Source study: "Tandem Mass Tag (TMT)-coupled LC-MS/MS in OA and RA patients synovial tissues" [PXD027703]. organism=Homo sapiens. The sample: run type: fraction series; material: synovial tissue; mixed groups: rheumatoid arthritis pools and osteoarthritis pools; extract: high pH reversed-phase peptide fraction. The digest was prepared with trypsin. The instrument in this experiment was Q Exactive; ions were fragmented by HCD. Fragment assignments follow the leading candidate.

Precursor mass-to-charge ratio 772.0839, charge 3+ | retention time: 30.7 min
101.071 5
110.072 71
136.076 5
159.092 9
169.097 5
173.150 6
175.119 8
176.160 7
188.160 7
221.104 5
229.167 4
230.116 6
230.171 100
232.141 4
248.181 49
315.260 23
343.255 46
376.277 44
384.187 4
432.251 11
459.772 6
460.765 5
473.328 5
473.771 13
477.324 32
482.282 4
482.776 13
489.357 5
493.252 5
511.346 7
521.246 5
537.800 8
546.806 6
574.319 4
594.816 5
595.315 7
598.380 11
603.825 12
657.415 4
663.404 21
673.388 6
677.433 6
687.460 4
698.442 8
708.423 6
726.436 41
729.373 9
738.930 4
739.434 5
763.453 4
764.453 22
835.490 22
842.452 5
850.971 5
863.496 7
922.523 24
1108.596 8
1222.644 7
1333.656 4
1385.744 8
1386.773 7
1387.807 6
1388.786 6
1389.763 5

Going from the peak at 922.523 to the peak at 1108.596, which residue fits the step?
A gap of 186.073 fits tryptophan (W), residue mass 186.079.

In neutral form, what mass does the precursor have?
Subtract 1.00728 from the m/z and multiply the result by 3: 2313.230 Da.

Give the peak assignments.
intact tag 230.171; imm H 110.072; b1+ 343.255; y1+ 376.277; b5+ 726.436; y2+ 477.324; y6+ 922.523; a1+ 315.260; y4+ 764.453; y5+ 835.490; y3+ 663.404; b7++ 482.776; b7-H2O++ 473.771; b9++ 603.825; b4+ 598.380; b6++ 432.251; imm W 159.092; y7+ 1108.596; a5+ 698.442; b8-H2O++ 537.800; b6+ 863.496; b3+ 511.346; y8+ 1222.644; b9-NH3++ 595.315; internal TQ 230.116; b8++ 546.806; b5-H2O+ 708.423; internal PA 169.097; internal PASQH 521.246; imm Q 101.071; b9-H2O++ 594.816; internal PASQ 384.187

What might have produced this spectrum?
[+229.1629]-IPASQHTQNWSATWTK[+229.1629] (99%)

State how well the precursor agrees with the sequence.
Error +1.2 ppm vs. calculated m/z 772.0830.

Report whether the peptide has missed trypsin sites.
No, none.